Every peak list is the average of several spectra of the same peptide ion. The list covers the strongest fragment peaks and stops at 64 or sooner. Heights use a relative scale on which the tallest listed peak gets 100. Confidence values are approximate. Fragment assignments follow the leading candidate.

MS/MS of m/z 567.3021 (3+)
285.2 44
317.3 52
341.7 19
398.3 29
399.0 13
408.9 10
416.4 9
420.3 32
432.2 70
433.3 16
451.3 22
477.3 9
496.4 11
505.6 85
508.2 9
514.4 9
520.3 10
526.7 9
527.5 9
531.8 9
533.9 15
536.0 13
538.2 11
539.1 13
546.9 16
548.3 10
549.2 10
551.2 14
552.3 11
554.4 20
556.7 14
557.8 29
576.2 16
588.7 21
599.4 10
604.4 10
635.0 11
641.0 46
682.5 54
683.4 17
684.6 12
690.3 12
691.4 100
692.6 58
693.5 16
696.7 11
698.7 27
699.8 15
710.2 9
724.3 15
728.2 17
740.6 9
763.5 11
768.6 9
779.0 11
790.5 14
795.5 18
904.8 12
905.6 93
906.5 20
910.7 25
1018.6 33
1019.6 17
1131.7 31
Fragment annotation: 317.3 y3 +AAR, 432.2 y4 +D, 285.2 y5^2 +H, 682.5 y6 +L, 795.5 y7 +L, 398.3 y7^2, 910.7 y8 +D, 505.6 y9^2 +V, 641.0 y12^2 +GVD, 420.3 b1 +(itraq8)-D, 477.3 b2 +G, 691.4 b4 +VD, 790.5 b5 +V, 905.6 b6 +D, 1018.6 b7 +L, 1131.7 b8 +L, 635.0 b9^2 +H, 728.2 b11^2 +DA, 763.5 b12^2 +A, 433.3 y4+i, 683.4 y6+i, 906.5 b6+i, 1019.6 b7+i
Hits:
  (itraq8)-DGVDVDLLHDAAR: near certain
Mods: an iTRAQ 8-plex tag on the N-terminus; Molecular formula: C65[13C]7H118N21[15N]O25; Monoisotopic mass: 1698.8844 Da; Bonds covered: 11 of 12; Protein: Sm-like protein LSM2 (LSM2, Q1H595); Residues: 75-87; Order not fixed by the main ion series: V3-D4

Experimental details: The sample is from Arabidopsis thaliana. The spectra were recorded with CID fragmentation. Fragments were measured at unit resolution, so match them within 0.5 m/z.